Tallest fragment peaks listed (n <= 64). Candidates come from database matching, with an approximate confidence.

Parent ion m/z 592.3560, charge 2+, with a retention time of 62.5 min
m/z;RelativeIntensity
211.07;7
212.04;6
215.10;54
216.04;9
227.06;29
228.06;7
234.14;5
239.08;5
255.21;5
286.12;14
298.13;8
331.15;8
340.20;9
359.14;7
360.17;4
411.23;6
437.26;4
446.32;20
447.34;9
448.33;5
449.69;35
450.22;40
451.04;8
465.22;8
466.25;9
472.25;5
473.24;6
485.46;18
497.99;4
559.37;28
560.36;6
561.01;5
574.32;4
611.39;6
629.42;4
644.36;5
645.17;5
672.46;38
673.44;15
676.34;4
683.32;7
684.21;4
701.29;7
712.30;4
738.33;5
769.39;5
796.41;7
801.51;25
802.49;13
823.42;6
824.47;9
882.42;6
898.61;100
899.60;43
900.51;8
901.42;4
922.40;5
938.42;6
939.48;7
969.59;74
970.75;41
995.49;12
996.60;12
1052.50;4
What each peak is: 359.14 y3; 446.32 y4; 559.37 y5; 672.46 y6; 801.51 y7; 898.61 y8; 450.22 y8(2+); 969.59 y9; 485.46 y9(2+); 215.10 b2; 286.12 b3; 738.33 b7; 560.36 y5 isotope; 673.44 y6 isotope; 802.49 y7 isotope; 899.60 y8 isotope; 970.75 y9 isotope
Sequence: TIAPELISAIR
Certainty: almost certain
Runners-up: none close
PTMs: none
Theoretical neutral mass: 1182.6972 Da
Matched intensity: 61%
Bonds covered: 7 of 10
Precursor neutral mass: 1182.697 Da
Order not fixed by the main ion series: T1-I2, A9-R11

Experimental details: The sample was sourced from Arabidopsis thaliana. Sample conditions: genotype: DCS5 overexpression (YFP tag); treatment: immunoprecipitation bait DCS5 (YFP tag). The protein sample was treated with trypsin for digestion. Measured on Orbitrap Fusion (HCD). The fragment scans are low resolution (about ±0.5 m/z).